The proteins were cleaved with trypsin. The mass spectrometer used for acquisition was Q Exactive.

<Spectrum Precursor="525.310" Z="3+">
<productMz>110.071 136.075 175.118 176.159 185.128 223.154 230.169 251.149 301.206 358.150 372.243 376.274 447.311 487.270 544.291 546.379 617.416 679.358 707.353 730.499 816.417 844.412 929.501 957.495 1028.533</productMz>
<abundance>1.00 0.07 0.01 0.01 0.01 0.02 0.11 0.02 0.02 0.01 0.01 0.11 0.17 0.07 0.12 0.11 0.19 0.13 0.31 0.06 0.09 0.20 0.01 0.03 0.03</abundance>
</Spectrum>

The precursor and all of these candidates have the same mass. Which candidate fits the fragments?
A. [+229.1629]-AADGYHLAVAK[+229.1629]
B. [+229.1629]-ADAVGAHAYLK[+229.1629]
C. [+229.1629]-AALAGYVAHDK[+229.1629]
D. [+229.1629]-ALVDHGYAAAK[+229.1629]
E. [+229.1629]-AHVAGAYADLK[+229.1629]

It's A: [+229.1629]-AADGYHLAVAK[+229.1629].

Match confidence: firm
Fragment ions: 376.274 -> y1+, 447.311 -> y2+, 546.379 -> y3+, 617.416 -> y4+, 730.499 -> y5+, 301.206 -> b1+, 372.243 -> b2+, 487.270 -> b3+, 544.291 -> b4+, 707.353 -> b5+, 844.412 -> b6+, 957.495 -> b7+, 1028.533 -> b8+, 679.358 -> a5+, 816.417 -> a6+, 929.501 -> a7+, 185.128 -> internal LA, 223.154 -> internal HL-CO, 251.149 -> internal HL, 358.150 -> internal GYH, 110.071 -> imm. H, 136.075 -> imm. Y, 230.169 -> intact tag